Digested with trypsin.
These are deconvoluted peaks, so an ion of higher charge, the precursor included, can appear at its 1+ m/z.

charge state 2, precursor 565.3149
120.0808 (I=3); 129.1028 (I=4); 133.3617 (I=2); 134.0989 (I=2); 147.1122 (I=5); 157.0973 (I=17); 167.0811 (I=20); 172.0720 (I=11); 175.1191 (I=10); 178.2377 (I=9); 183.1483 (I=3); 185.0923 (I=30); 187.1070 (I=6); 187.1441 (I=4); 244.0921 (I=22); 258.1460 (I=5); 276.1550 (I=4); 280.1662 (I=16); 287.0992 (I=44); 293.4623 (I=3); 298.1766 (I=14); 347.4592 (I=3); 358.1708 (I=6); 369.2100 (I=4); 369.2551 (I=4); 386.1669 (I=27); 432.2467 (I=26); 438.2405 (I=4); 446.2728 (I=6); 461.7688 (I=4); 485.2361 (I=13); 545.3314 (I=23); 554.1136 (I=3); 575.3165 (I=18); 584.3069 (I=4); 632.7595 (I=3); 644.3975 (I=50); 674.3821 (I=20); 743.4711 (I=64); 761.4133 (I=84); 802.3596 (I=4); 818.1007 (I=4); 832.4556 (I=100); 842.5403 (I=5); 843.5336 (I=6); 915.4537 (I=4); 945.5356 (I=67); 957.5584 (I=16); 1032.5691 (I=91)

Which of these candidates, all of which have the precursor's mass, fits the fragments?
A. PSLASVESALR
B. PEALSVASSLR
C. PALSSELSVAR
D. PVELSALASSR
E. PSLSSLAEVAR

PSLASVESALR, listed as A. b and y ion matches: 11 for A, 2 for B, 6 for C, 2 for D and 6 for E.

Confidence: very high
Identified fragments: 832.4556 is y8 | 1032.5691 is y10 | 761.4133 is y7 | 945.5356 is y9 | 185.0923 is b2 | 674.3821 is y6 | 167.0811 is b2-H2O | 575.3165 is y5 | 157.0973 is a2 | 280.1662 is b3-H2O | 298.1766 is b3 | 175.1191 is y1 | 446.2728 is y4 | 187.1070 is SV internal | 258.1460 is ASV internal | 369.2100 is b4 | 438.2405 is b5-H2O